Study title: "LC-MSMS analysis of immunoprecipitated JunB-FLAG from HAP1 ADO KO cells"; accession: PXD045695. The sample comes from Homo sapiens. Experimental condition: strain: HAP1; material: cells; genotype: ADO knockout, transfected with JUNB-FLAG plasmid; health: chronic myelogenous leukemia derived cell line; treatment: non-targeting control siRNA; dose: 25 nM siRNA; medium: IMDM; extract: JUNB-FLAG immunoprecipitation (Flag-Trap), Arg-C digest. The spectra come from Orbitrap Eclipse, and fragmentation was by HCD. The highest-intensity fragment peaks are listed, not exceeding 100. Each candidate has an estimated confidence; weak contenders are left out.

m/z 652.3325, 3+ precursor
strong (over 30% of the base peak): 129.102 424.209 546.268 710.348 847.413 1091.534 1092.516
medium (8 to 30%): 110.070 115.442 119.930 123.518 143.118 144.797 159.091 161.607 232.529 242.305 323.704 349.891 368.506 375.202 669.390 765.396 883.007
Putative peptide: DFKVQFVPFHSDLGYR, probability 0.90
Elemental formula: C93H131N23O24 | Precursor error: +1.0 ppm | Explained intensity: 47% | Cleavages seen: 4 of 15 | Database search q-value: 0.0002 | Measured neutral mass: 1953.976 Da | Residues whose order the peaks leave open: D1-F6, P8-F9, S11-R16
Peak annotations: y6 710.348, y7 +H 847.413, y7²⁺ 424.209, y9 +PF 1091.534, y9²⁺ 546.268, b6 765.396, int. VQF 375.202, immonium H 110.070